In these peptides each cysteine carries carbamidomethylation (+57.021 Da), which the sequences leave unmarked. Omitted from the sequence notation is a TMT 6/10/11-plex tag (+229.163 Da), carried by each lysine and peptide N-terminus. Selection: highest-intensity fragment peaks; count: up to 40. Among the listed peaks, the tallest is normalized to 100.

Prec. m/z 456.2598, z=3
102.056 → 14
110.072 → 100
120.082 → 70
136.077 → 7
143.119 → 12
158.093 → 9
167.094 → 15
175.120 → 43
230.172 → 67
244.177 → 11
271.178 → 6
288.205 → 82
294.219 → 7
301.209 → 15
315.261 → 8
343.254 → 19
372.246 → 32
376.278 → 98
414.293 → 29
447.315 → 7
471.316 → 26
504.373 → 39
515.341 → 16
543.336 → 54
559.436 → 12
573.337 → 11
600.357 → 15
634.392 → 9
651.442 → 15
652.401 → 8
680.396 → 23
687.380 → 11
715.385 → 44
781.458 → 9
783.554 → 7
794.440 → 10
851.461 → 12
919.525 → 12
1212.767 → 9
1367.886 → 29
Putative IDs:
1. LAEHNGIDIR 99%
Modifications: only the fixed ones | Formula: C56[13C]4H100N17[15N]O18 | Monoisotopic mass: 1365.7568 Da | Mass error: +0.6 ppm | Bonds covered: 8 of 9 | Protein match: Translation initiation factor IF-2 (infB, Q0K9B9) | Taxon: Cupriavidus necator
Fragment matches:
y1 175.120
y2 288.205
y5 573.337
y6 687.380
b1 343.254
b2 414.293
b3 543.336
b4 680.396
b5 794.440
b6 851.461
y1-NH3 158.093
y2-NH3 271.178
a1 315.261
a3 515.341
a4 652.401
Imm-E 102.056
Imm-H 110.072
intact tag 230.172

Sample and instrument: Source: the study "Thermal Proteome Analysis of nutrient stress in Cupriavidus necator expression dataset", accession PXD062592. Sample from Cupriavidus necator H16. Sample details: strain: H16; material: cells. The digesting enzyme was trypsin. Acquisition instrument: Q Exactive. These are deconvoluted peaks, so an ion of higher charge, the precursor included, can appear at its 1+ m/z.